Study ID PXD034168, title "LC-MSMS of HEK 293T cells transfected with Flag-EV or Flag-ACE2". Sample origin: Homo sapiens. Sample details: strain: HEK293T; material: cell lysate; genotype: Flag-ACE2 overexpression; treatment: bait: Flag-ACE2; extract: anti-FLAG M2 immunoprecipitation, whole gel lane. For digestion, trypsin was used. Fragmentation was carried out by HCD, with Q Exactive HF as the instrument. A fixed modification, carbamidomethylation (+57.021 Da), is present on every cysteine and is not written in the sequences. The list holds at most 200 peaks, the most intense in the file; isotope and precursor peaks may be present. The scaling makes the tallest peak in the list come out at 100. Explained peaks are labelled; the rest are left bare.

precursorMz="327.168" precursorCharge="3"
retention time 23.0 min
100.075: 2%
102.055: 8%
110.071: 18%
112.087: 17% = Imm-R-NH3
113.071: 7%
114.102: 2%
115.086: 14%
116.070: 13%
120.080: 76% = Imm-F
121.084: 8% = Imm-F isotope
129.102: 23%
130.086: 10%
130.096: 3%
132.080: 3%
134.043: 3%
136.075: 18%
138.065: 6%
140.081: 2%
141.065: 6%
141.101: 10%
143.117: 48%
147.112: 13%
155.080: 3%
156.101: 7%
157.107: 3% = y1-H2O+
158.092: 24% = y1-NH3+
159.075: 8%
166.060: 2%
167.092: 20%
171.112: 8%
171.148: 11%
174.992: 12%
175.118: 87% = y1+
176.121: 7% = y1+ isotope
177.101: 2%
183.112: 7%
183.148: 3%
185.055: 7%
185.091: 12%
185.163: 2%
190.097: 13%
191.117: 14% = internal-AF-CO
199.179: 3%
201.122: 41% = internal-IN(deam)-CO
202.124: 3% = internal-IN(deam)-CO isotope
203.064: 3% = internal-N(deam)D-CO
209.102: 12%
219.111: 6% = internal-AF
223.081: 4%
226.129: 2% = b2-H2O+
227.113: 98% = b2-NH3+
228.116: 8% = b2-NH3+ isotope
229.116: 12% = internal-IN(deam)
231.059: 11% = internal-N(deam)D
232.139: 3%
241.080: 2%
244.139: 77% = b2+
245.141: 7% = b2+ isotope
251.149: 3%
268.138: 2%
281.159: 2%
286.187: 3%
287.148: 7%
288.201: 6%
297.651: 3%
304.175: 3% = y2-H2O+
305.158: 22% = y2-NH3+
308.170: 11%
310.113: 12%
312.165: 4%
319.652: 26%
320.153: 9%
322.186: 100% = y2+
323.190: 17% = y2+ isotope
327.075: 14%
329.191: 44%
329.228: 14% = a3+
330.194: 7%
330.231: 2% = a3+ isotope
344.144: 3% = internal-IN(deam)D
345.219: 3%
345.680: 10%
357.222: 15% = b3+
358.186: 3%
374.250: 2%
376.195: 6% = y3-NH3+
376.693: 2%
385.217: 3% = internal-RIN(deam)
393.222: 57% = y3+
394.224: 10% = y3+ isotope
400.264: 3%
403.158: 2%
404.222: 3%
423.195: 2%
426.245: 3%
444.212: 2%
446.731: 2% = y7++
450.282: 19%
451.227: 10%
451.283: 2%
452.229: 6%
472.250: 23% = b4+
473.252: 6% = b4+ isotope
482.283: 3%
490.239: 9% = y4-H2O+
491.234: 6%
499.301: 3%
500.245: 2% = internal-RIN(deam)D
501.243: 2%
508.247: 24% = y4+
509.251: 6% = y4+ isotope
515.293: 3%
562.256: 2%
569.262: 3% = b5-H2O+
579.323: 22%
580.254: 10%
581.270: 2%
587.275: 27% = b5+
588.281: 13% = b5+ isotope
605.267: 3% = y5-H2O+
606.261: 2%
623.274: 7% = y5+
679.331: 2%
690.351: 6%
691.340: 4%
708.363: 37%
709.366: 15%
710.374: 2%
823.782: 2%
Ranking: {"SRIN(deam)DAFR": 0.99}
Modified residues: deamidation on N4
Bonds covered: 7 of 7
Observed mass: 978.482 Da
Stretches of unproven order: none